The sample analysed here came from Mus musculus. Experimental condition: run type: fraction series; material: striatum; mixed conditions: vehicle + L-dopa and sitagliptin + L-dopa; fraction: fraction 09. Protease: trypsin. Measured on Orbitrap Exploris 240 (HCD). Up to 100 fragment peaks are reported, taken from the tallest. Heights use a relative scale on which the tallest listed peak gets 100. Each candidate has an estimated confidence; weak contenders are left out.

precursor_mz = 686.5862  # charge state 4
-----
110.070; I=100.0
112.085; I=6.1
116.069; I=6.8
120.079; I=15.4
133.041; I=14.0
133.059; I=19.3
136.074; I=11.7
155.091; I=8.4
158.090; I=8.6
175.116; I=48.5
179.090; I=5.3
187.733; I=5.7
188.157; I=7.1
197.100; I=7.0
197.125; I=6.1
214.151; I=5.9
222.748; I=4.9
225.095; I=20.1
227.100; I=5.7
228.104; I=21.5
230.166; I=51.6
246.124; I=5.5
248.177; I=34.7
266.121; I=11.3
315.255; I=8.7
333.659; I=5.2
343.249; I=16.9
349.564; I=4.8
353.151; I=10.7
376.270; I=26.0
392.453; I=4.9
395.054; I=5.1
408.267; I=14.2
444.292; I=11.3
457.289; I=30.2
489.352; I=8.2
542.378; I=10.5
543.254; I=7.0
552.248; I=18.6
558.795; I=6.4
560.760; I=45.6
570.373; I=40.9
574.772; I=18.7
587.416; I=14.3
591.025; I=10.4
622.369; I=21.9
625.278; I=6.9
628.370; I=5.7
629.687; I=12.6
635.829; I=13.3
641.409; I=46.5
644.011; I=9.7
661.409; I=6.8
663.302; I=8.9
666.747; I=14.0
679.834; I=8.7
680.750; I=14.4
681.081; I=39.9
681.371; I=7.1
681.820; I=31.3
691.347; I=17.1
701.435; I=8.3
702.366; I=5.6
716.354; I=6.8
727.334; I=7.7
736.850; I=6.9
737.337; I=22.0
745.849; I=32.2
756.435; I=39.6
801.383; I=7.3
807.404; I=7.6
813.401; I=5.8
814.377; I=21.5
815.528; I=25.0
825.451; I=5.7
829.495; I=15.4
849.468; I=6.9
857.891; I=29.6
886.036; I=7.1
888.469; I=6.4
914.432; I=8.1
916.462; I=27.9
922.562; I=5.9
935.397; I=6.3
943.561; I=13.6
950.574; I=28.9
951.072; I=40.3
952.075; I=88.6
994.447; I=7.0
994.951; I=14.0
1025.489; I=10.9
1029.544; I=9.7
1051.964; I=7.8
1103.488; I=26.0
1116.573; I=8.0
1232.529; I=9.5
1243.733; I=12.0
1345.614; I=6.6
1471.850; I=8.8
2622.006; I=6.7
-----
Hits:
* [TMT6plex]-INLAN[Deamidated]C[Carbamidomethyl]ISHQIEPANREFC[Carbamidomethyl]AR: 99%
Modifications: a TMT 6/10/11-plex tag on the N-terminus, deamidation on N5, carbamidomethylation on C6 and carbamidomethylation on C19
Formula: C113[13C]4H188N35[15N]O36S2
Precursor error: -13.7 ppm
Cleavages seen: 13 of 20
Protein: Anillin (Anln, Q8K298)
Residues: 1029-1049
Taxon: Mus musculus
Precursor neutral mass: 2742.316 Da
Order not shown by the fragments: P13-A20
Fragment ions: 110.070 (H immonium), 112.085 (R-NH3 immonium), 120.079 (F immonium), 133.041 (C(cam) immonium), 158.090 (y1-NH3), 175.116 (y1), 197.100 (int. SH-CO), 225.095 (int. SH), 227.100 (int. EP), 230.166 (tag ion), 266.121 (int. HQ), 315.255 (a1), 343.249 (b1), 353.151 (int. SHQ), 457.289 (b2), 542.378 (a3), 543.254 (y13^3), 552.248 (y9-NH3^2), 560.760 (y9^2), 570.373 (b3), 625.278 (y10^2), 641.409 (b4), 663.302 (y16^3), 681.820 (y11^2), 691.347 (b10^2), 736.850 (y12-H2O^2), 737.337 (y12-NH3^2), 745.849 (y12^2), 756.435 (b5), 814.377 (y13^2), 857.891 (y14^2), 888.469 (a6), 914.432 (y15^2), 916.462 (b6), 935.397 (y7-NH3), 994.447 (y16^2), 994.951 (y16^2 M+1), 1029.544 (b7), 1051.964 (y17^2), 1103.488 (y9-NH3), 1116.573 (b8), 1232.529 (y10-NH3), 1345.614 (y11-NH3)